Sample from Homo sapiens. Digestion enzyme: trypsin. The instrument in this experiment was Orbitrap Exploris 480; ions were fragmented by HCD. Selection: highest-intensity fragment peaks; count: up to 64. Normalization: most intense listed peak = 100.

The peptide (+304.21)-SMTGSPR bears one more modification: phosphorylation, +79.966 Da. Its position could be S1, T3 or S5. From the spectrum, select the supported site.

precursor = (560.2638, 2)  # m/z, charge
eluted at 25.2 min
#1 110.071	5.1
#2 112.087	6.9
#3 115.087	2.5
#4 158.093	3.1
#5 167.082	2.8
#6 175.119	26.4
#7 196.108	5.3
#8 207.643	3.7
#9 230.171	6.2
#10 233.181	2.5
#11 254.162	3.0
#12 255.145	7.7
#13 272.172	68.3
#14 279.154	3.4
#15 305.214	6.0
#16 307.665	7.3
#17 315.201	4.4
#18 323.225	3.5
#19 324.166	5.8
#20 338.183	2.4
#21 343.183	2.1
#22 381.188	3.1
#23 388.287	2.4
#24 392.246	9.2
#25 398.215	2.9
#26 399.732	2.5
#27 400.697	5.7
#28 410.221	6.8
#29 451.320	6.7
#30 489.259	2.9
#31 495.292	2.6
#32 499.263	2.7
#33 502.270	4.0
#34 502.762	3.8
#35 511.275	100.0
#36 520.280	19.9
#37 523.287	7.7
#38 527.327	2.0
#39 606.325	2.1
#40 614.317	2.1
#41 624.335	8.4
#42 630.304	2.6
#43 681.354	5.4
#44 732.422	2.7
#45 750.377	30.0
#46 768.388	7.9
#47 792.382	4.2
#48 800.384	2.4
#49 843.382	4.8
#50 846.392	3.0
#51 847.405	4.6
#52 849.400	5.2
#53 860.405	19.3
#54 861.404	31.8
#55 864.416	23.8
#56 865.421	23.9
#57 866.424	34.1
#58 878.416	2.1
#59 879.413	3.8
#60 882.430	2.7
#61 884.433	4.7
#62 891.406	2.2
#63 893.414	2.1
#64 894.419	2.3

Ion(s) b3+ at 624.335 and b4+ at 681.354: match for S5, no match for T3. For b1+ at 392.246, b2+ at 523.287 and b3+ at 624.335, S5 gives a match and placement on S1 gives none. So it is S5: (+304.21)-SMTGS(+79.97)PR.

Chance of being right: 99%
Fragment matches: 511.275: precursor-H3PO4++; 272.172: y2+; 750.377: b5-H3PO4+; 175.119: y1+; 392.246: b1+; 624.335: b3+; 255.145: y2-NH3+; 523.287: b2+; 112.087: immonium R-NH3; 305.214: tag ion; 681.354: b4+; 158.093: y1-NH3+; 254.162: y2-H2O+; 398.215: y4-H3PO4+; 499.263: y5-H3PO4+; 495.292: a2+; 630.304: y6-H3PO4+; 606.325: b3-H2O+